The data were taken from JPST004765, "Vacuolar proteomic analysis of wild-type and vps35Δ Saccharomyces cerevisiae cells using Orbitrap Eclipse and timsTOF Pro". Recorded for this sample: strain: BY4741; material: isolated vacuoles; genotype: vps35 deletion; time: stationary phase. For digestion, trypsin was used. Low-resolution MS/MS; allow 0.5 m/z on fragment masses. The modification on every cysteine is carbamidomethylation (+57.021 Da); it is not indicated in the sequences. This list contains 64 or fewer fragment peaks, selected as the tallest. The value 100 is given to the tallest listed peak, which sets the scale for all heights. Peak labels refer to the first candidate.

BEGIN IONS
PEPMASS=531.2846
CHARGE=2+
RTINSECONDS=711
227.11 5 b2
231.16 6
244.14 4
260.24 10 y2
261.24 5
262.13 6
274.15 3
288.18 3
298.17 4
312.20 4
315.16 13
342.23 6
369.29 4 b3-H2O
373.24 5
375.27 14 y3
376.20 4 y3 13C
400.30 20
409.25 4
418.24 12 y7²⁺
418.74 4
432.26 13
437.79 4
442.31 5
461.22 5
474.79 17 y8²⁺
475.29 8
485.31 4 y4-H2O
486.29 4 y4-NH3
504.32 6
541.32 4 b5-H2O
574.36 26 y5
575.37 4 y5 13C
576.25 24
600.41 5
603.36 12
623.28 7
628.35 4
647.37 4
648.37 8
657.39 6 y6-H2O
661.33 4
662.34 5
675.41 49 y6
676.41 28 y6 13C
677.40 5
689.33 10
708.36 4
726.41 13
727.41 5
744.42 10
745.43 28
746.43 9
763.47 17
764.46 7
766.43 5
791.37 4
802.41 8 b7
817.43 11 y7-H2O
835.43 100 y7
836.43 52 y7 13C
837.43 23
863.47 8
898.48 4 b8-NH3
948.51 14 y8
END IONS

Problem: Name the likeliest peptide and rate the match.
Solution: {"LLCTAQDLK": 0.99}

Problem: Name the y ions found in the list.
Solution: y2, y3, y5, y6, y7 and y8.